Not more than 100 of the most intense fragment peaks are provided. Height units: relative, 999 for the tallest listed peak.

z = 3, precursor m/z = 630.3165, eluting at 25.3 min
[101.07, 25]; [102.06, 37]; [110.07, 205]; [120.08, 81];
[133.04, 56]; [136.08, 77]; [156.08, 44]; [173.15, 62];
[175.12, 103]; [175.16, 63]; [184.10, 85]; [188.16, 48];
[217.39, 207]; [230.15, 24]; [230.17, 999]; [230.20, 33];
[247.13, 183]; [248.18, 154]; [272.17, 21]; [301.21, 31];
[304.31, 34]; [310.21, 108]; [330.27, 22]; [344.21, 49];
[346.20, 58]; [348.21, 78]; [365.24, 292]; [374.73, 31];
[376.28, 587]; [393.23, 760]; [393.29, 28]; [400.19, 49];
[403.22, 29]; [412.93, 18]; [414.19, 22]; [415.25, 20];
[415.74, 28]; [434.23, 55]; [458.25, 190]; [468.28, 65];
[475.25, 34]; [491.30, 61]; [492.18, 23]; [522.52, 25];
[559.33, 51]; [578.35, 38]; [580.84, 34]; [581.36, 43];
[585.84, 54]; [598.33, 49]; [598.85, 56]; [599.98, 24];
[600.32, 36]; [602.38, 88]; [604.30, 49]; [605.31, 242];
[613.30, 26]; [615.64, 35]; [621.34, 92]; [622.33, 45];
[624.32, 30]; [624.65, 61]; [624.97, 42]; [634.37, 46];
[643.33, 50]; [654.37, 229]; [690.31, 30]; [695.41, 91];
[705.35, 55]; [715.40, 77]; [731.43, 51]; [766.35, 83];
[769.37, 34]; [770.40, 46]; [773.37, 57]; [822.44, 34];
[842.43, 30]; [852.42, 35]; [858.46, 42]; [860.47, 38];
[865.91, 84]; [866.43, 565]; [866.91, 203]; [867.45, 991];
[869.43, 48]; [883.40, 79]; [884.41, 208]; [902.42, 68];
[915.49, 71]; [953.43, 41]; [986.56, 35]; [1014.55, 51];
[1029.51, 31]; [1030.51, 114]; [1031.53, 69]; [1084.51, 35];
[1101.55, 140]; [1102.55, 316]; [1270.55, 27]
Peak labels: 376.28 = y1 | 310.21 = y3++ | 374.73 = y4++ | 643.33 = y8++ | 773.37 = y10++ | 344.21 = b1 | 475.25 = b2 | 604.30 = b3 | 705.35 = b4 | 852.42 = b5 | 1270.55 = b8 | 602.38 = y3-NH3 | 731.43 = y4-NH3 | 860.47 = y5-NH3 | 102.06 = immonium E | 120.08 = immonium F | 133.04 = immonium C(cam) | 230.17 = intact tag
Assignment: [TMT6plex]-NMETFC[Carbamidomethyl]EESRK[TMT6plex] (0.90)
Mods: a TMT 6/10/11-plex tag on the N-terminus, carbamidomethylation on C6 and a TMT 6/10/11-plex tag on K11
Mass error: +2.8 ppm
Intensity explained: 23%
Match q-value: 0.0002
Protein match: Leucine--tRNA ligase, cytoplasmic (Lars1, Q5PPJ6)
Organism: Rattus norvegicus

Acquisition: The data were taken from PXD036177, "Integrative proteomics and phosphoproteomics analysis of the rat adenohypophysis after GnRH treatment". Biological source: Rattus norvegicus. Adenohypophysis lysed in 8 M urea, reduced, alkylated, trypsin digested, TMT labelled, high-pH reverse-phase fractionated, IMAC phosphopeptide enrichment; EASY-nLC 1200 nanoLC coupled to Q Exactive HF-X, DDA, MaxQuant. Proteins were digested with trypsin. The fragmentation method was HCD.